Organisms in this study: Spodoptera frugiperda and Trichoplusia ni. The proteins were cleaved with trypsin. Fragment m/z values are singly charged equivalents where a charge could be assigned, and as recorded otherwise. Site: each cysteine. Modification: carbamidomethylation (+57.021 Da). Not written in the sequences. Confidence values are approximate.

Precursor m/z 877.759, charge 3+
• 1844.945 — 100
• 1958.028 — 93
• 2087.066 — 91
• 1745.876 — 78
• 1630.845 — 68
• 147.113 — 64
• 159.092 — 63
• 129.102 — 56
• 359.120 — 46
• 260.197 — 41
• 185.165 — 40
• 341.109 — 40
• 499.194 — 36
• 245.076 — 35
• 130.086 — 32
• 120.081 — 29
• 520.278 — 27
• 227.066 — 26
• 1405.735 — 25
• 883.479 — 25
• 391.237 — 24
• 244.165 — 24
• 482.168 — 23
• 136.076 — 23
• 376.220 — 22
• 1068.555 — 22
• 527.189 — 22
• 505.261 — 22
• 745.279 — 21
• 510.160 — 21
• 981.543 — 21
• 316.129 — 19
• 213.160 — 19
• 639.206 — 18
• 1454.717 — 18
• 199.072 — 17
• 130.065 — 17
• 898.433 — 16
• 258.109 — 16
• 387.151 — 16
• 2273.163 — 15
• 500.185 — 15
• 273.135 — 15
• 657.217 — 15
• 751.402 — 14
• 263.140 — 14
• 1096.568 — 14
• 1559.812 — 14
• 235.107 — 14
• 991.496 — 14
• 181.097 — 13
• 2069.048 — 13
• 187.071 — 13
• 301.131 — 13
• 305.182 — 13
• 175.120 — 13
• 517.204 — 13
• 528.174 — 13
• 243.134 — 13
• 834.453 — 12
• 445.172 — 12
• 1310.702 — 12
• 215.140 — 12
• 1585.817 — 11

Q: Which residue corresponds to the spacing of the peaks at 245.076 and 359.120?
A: The peaks are 114.044 apart, matching asparagine (N) with residue mass 114.043.

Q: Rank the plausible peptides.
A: EDNWEIVDASRPIDTIQEEMLK - confident

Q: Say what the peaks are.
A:
mz,ion
1844.945,y16
1958.028,y17
2087.066,y18
1745.876,y15
1630.845,y14
147.113,y1
159.092,imm. W
129.102,y1-18
359.120,b3
260.197,y2
185.165,int. IV-28
341.109,b3-18
245.076,b2
130.086,y1-17
520.278,y4
227.066,b2-18
391.237,y3
527.189,b4-18
316.129,int. WE
213.160,int. IV
258.109,int. QE
387.151,int. QEE
2273.163,y19
273.135,int. NW-28
657.217,b5-17
1559.812,y13
2069.048,y18-18
187.071,int. DA
301.131,int. NW
528.174,b4-17
243.134,int. EI
215.140,int. TI

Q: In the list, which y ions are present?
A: y1, y2, y3, y4, y13, y14, y15, y16, y17, y18 and y19.